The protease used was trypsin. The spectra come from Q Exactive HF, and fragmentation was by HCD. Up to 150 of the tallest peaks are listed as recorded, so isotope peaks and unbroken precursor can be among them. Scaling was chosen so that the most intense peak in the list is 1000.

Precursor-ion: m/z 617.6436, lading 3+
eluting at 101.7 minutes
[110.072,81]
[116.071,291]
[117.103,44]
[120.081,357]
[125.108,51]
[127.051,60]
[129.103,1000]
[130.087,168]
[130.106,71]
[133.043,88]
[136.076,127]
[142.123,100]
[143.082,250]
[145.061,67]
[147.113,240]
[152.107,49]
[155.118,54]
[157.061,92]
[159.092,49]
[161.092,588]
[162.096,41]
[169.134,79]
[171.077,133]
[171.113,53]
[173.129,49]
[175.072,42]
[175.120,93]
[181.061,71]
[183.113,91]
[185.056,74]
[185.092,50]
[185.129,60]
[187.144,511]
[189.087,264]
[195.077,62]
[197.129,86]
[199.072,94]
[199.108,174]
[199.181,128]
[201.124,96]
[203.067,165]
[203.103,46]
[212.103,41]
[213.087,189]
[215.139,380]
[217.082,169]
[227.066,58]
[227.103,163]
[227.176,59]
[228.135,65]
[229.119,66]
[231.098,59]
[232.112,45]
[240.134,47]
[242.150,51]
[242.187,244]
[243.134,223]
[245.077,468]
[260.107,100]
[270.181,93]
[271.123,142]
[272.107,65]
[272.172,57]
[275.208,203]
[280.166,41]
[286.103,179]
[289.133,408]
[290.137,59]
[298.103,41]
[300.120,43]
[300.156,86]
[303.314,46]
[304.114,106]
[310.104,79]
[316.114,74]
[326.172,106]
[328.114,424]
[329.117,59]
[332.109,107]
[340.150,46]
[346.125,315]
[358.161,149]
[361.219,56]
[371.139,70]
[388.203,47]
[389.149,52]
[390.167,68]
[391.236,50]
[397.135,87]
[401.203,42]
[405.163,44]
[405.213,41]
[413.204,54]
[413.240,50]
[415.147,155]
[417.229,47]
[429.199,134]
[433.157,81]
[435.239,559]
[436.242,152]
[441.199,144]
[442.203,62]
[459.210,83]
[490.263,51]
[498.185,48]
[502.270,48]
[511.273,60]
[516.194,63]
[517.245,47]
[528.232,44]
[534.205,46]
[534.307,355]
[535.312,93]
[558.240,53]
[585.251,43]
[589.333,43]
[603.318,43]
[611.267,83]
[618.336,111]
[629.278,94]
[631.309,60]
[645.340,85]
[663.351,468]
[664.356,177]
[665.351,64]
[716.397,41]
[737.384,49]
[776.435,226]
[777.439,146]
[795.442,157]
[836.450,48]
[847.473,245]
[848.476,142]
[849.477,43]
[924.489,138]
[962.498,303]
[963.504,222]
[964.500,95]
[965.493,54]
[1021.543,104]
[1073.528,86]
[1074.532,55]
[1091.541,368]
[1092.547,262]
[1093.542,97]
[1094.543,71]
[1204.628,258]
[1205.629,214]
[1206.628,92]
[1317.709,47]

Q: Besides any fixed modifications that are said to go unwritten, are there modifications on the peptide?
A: Yes, the following: carbamidomethylation on C14.

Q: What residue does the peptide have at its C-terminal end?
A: Residue: lysine (K).

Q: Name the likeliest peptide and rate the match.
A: {"TSDETLLEDAIEVC[+57.0215]KK": "99%"}

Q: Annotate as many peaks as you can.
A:
129.103 y1-H2O
130.087 y1-NH3
130.106 y1-H2O 13C
133.043 immonium C(cam)
147.113 y1
161.092 a2
162.096 a2 13C
171.077 b2-H2O
189.087 b2
275.208 y2
286.103 b3-H2O
298.103 internal EDA-H2O
300.156 internal DAI
304.114 b3
316.114 internal EDA
328.114 internal DET-H2O
329.117 internal DET-H2O 13C
332.109 internal SDE
340.150 internal LED-H2O
346.125 internal DET
358.161 internal LED
371.139 internal EVC[+57.0215]-H2O
388.203 internal VC[+57.0215]K
389.149 internal EVC[+57.0215]
405.163 a4
413.240 internal AIEV
415.147 b4-H2O
417.229 y3-H2O
429.199 internal LEDA
433.157 b4
435.239 y3
436.242 y3 13C
459.210 internal DETL
516.194 b5-H2O
517.245 internal EVC[+57.0215]K
534.205 b5
534.307 y4
535.312 y4 13C
629.278 b6-H2O
645.340 y5-H2O
663.351 y5
664.356 y5 13C
776.435 y6
777.439 y6 13C
847.473 y7
848.476 y7 13C
849.477 y7 13C2
962.498 y8
963.504 y8 13C
964.500 y8 13C2
1073.528 y9-H2O
1074.532 y9-H2O 13C
1091.541 y9
1092.547 y9 13C
1093.542 y9 13C2
1094.543 y9 13C3
1204.628 y10
1205.629 y10 13C
1206.628 y10 13C2
1317.709 y11

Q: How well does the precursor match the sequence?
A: Against the calculated m/z of 617.6399, the error is +6.0 ppm.